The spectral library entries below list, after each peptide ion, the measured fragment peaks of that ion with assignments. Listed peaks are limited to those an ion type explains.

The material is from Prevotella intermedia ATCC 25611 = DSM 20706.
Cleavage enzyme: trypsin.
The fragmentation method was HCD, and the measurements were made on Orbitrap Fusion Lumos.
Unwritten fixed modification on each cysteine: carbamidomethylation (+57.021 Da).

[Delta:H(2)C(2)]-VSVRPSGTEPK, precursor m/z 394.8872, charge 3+
98.0961,"35" [a(1)]
102.0547,"34" [imm. E]
129.1020,"72" [y(1)-18]
130.0861,"16" [y(1)-17]
147.1127,"44" [y(1)]
185.1283,"57" [a(2)]
195.1133,"9" [b(2)-18]
213.1233,"32" [b(2)]
226.1550,"24" [y(2)-18]
227.1388,"15" [y(2)-17]
234.6507,"9" [b(4)(2+)]
244.1656,"100" [y(2)]
355.2000,"14" [b(7)(2+)]
396.7208,"14" [b(8)-18(2+)]
405.7277,"10" [b(8)(2+)]
468.2931,"11" [b(4)]
485.7698,"18" [y(9)(2+)]
529.2866,"20" [y(10)(2+)]
709.4018,"16" [b(7)]
715.3630,"12" [y(7)]
782.4484,"15" [a(8)]
792.4371,"17" [b(8)-18]
810.4454,"24" [b(8)]
P(correct): 0.90